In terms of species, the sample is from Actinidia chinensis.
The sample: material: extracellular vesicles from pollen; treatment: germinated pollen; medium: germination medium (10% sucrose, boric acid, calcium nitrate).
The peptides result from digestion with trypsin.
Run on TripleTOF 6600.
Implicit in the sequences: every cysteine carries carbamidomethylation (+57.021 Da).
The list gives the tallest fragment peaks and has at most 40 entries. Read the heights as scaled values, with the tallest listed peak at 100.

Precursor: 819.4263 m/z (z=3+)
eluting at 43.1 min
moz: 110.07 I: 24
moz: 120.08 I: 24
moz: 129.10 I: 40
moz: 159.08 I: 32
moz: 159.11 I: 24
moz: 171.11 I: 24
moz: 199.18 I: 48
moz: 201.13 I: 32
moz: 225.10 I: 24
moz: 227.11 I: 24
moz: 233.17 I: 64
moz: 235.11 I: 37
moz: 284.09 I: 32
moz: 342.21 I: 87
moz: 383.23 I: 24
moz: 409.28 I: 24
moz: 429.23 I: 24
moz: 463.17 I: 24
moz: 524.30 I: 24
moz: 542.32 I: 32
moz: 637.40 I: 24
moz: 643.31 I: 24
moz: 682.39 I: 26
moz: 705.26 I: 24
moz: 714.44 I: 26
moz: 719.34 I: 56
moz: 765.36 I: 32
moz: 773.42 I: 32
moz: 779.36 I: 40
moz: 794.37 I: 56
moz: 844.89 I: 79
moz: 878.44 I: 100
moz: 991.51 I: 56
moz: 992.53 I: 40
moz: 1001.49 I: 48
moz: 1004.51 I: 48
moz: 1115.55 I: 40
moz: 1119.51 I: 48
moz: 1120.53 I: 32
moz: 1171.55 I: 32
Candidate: LIDLSLLTPEEIDWVNAYHSK
Confidence: very likely
PTMs: none | Error: -2.6 ppm | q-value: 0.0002 | Protein: Xaa-Pro aminopeptidase (CEY00_Acc00967, A0A2R6S2G8) | Protein positions: 605-625 | Taxon: Actinidia chinensis | Stretches of unproven order: P9-I12, D13-V15, N16-K21
Identified fragments:
y6	719.34
y9 +DWV	1119.51
y13(2+)	794.37
y14(2+) +T	844.89
y17(2+) +SLL	1001.49
y19(2+) +DL	1115.55
b3 +LID	342.21
b5 +LS	542.32
b5-H2O	524.30
b6-H2O	637.40
a2	199.18
int(IDLS)	429.23
imm H	110.07